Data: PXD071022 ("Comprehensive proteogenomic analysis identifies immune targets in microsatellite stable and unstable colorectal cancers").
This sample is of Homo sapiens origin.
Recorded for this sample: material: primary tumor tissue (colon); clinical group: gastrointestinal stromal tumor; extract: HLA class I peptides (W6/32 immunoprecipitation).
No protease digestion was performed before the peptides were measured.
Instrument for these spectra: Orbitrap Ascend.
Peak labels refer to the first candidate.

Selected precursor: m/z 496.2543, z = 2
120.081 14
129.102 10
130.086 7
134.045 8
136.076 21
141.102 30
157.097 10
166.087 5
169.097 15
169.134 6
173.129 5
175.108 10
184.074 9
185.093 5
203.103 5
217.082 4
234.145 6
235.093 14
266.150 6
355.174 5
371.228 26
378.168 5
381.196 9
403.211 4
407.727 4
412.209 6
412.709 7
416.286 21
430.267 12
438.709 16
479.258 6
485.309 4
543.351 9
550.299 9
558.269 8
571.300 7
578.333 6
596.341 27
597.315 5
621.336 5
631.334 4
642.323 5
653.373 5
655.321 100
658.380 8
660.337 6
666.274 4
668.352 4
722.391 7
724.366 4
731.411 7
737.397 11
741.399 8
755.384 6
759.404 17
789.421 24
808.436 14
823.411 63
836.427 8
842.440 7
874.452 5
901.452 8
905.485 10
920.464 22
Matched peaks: 166.087: y(1) +F, 558.269: y(5), 655.321: y(6) +P, 823.411: y(8) +PA, 412.209: y(8)^2+, 920.464: y(9) +P, 169.097: b(2) +AP, 266.150: b(3) +P, 668.352: b(7), 141.102: a(2), 403.211: APPH internal, 571.300: PAPPHA internal, 597.315: PPAPPH internal, 120.081: imm(F)
Candidate: APPAPPHASF
P(correct): 99%
Mods: none
Elemental formula: C47H66N12O12
Calculated monoisotopic mass: 990.4923 Da
Error: +1.7 ppm
Intensity explained: 39%
Backbone bonds with an ion: 7 of 9
Source protein: Period circadian protein homolog 2 (PER2, O15055)
Position in protein: 867-876
Taxon: Homo sapiens
Residues whose order the peaks leave open: P6-H7, A8-S9